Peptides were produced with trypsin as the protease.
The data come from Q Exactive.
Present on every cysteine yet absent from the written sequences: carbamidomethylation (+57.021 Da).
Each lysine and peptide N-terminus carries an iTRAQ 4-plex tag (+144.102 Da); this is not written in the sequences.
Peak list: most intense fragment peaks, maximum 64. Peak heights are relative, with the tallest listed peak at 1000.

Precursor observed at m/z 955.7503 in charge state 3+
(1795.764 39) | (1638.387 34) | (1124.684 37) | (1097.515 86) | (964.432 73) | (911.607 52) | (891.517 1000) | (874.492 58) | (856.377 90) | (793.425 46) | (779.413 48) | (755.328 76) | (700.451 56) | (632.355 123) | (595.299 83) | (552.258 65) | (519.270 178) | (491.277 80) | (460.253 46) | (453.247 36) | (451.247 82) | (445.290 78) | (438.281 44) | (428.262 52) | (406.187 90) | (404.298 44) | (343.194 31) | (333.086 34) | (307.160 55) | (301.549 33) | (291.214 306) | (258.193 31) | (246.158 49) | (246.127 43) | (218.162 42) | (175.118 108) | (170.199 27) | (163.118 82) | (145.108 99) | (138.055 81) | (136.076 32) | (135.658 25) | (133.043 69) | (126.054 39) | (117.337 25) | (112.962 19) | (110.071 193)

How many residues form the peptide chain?
Number of residues: 23.

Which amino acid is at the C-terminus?
Lysine (K)

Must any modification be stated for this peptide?
No.

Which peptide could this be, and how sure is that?
TCLICGDEASGCHYGALTCGSCK (0.99)

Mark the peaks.
mz,ion
110.071,imm. H
133.043,imm. C(cam)
136.076,imm. Y
145.108,whole tag
218.162,a1
246.158,b1
291.214,y1
333.086,int CGD
343.194,int GALT
406.187,b2
451.247,y2
491.277,a3
519.270,b3
595.299,y4
632.355,b4
755.328,y5
856.377,y6
964.432,b7
1097.515,y9

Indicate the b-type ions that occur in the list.
b1, b2, b3, b4 and b7.